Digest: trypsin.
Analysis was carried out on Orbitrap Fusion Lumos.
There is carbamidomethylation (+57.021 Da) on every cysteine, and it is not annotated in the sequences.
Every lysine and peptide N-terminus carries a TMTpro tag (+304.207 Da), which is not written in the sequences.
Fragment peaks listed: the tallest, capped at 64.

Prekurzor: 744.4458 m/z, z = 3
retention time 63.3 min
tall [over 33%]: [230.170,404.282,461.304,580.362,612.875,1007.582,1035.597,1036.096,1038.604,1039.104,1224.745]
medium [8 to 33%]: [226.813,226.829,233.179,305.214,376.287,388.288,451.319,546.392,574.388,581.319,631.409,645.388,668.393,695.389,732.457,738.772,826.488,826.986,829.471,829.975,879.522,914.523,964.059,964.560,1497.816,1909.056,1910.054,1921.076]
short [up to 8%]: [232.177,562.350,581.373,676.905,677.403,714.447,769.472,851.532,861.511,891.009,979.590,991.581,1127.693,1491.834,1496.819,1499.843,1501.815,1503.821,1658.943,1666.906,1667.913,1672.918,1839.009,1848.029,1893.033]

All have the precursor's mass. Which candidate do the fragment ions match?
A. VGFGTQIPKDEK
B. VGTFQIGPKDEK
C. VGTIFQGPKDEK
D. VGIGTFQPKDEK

Answer: D

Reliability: 0.99
Peak labels: y1 = 451.319; y2 = 580.362; y3 = 695.389; y4 = 1127.693; y5 = 1224.745; y5^2 = 612.875; y6^2 = 676.905; y9^2 = 829.471; y11^2 = 914.523; b1 = 404.282; b2 = 461.304; b3 = 574.388; b4 = 631.409; b5 = 732.457; b6 = 879.522; b7 = 1007.582; b10^2 = 826.488; b11^2 = 891.009; y2-18 = 562.350; y6-17^2 = 668.393; b5-18 = 714.447; b6-18 = 861.511; a1 = 376.287; a3 = 546.392; a6 = 851.532; a7 = 979.590; p-17^3 = 738.772; int. PKD = 645.388; tag ion = 305.214; y6^2 M+1 = 677.403; b10^2 M+1 = 826.986; y9^2 M+1 = 829.975